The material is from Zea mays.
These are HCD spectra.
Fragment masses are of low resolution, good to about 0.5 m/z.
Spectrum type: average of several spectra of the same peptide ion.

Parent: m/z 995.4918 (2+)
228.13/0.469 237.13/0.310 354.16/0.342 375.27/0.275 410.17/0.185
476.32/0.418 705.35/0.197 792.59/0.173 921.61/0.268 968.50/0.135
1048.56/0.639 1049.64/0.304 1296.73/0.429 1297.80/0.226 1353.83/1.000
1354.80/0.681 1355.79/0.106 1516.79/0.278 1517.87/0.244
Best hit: EVSGTYGTFEGATTLTSLR, 90%
Modifications: none
Elemental formula: C86H136N22O32
Calculated monoisotopic mass: 1988.9691 Da
Cleavages seen: 6 of 18
Order not shown by the fragments: E1-T5, T8-F9, E10-L15, S17-R19
Fragment ions:
375.27	y3
476.32	y4
1048.56	y10
1049.64	y10 M+1
1296.73	y12
1297.80	y12 M+1
1353.83	y13
1354.80	y13 M+1
1516.79	y14
1517.87	y14 M+1